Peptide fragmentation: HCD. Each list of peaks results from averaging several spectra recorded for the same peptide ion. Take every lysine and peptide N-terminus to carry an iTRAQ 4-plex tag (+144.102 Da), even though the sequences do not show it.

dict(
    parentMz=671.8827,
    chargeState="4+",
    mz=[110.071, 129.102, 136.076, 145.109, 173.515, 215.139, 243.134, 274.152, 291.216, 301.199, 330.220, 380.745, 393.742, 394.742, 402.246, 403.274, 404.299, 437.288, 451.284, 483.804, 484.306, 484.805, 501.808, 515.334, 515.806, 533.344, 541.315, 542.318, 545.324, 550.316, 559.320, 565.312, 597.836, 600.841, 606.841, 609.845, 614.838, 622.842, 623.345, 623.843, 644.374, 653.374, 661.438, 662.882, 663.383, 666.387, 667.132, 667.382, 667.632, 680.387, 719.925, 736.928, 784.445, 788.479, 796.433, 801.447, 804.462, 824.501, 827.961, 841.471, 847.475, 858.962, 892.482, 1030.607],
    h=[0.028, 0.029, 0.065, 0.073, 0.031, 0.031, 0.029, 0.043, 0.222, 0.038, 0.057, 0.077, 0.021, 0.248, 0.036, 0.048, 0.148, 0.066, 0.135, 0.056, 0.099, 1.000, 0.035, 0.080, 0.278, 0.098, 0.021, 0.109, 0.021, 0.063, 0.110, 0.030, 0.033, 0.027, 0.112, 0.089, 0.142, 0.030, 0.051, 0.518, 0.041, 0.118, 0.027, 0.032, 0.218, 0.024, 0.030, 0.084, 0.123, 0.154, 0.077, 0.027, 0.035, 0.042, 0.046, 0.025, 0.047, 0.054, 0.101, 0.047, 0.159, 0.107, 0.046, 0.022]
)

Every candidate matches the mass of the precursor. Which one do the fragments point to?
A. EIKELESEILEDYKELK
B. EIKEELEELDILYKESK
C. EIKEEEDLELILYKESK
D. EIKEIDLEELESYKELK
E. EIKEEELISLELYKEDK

Option A, EIKELESEILEDYKELK.

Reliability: 99%
Fragment annotation:
m/z 291.216: y1
m/z 404.299: y2
m/z 533.344: y3
m/z 403.274: y4 2+
m/z 484.805: y5 2+
m/z 542.318: y6 2+
m/z 606.841: y7 2+
m/z 663.383: y8 2+
m/z 719.925: y9 2+
m/z 784.445: y10 2+
m/z 827.961: y11 2+
m/z 892.482: y12 2+
m/z 804.462: y16 3+
m/z 274.152: b1
m/z 330.220: b3 2+
m/z 788.479: b4
m/z 394.742: b4 2+
m/z 451.284: b5 2+
m/z 1030.607: b6
m/z 515.806: b6 2+
m/z 559.320: b7 2+
m/z 623.843: b8 2+
m/z 680.387: b9 2+
m/z 736.928: b10 2+
m/z 801.447: b11 2+
m/z 858.962: b12 2+
m/z 515.334: y3-H2O
m/z 597.836: y7-H2O 2+
m/z 550.316: b7-H2O 2+
m/z 614.838: b8-H2O 2+
m/z 667.382: precursor-H2O 4+
m/z 667.632: precursor-NH3 4+
m/z 215.139: internal EL-CO
m/z 243.134: internal EL
m/z 402.246: internal KE
m/z 565.312: internal YKE
m/z 644.374: internal KELE
m/z 136.076: imm(Y)
m/z 145.109: intact tag